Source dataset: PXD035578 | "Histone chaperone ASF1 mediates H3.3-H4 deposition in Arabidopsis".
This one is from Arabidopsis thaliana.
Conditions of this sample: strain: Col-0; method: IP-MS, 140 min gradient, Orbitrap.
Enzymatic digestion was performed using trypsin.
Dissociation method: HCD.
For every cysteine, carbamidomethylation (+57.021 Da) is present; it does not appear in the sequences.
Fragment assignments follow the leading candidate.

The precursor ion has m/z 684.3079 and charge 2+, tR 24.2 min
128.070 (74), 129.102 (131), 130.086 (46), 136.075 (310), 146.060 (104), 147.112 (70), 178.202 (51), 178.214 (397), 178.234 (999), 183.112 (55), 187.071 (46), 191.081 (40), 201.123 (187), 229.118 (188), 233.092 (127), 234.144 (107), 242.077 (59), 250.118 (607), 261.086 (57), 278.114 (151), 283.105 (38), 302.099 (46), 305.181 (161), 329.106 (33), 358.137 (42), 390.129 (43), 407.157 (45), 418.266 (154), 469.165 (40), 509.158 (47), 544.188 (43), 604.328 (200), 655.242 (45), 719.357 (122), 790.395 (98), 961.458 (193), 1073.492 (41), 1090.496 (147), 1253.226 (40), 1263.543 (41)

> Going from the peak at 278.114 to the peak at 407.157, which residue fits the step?
The step is 129.043; glutamate (E) has residue mass 129.043 and matches it.

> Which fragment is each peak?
[(129.102, "y1-H2O+"), (130.086, "y1-NH3+"), (136.075, "Imm-Y"), (147.112, "y1+"), (187.071, "int. EG"), (234.144, "y2+"), (250.118, "a2+"), (261.086, "b2-NH3+"), (278.114, "b2+"), (302.099, "int. DGE"), (305.181, "y3+"), (358.137, "int. GNAD"), (390.129, "b3-NH3+"), (407.157, "b3+"), (418.266, "y4+"), (604.328, "y6+"), (719.357, "y7+"), (790.395, "y8+"), (961.458, "y10+"), (1090.496, "y11+")]

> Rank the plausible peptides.
NYEGNADGEIASK
Estimated probability: 99%

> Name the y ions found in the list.
y1, y2, y3, y4, y6, y7, y8, y10 and y11.